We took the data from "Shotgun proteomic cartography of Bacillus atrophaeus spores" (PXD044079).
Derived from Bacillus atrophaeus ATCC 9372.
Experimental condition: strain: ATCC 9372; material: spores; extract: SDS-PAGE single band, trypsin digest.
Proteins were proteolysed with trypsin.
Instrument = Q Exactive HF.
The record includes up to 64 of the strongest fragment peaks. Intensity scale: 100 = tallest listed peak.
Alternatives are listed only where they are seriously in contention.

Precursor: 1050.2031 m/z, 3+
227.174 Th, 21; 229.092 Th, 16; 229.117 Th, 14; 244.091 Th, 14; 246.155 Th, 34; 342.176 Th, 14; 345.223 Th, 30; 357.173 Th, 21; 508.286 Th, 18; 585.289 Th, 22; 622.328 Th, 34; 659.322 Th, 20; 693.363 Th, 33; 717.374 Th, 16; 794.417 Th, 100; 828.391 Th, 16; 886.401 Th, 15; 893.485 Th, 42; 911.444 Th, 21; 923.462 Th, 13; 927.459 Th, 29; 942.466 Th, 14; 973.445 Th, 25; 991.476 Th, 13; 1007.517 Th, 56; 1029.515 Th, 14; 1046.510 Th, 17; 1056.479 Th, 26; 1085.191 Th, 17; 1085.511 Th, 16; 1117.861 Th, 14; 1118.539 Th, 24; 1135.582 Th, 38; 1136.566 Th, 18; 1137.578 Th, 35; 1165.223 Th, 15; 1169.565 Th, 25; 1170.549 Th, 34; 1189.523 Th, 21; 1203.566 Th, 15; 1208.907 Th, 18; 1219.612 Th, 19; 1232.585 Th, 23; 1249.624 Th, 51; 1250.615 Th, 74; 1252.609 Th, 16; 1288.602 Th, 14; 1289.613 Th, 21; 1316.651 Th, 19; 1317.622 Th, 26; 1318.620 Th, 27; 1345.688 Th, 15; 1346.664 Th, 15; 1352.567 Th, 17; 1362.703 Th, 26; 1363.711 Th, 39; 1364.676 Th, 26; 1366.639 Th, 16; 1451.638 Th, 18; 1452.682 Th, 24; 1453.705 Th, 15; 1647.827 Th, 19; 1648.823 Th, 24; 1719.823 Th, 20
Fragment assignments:
246.155 y2
345.223 y3
508.286 y4
622.328 y5
693.363 y6
794.417 y7
893.485 y8
1007.517 y9
1135.582 y10
1250.615 y11
1363.711 y12
1648.823 y15
229.092 b2
342.176 b3
828.391 b7
1056.479 b9
1169.565 b10
585.289 b10(2+)
1316.651 b11
1118.539 y10-NH3
1232.585 y11-H2O
1345.688 y12-H2O
1346.664 y12-NH3
923.462 b8-H2O
1219.612 b22-H2O(2+)
227.174 internal-LL
229.117 internal-DI
244.091 internal-N[+0.9840]Q
357.173 internal-LN[+0.9840]Q
Putative peptide: NNLQKDDIDLFLAGDLLN[+0.9840]QNVTANYVAR (50%) / NNLQKDDIDLFLAGDLLNQNVTANYVAR with an M+1 precursor (10%) / NNLQKDDIDLFLAGDLLNQ[+0.9840]NVTANYVAR (5%)
Precursor neutral mass: 3147.587 Da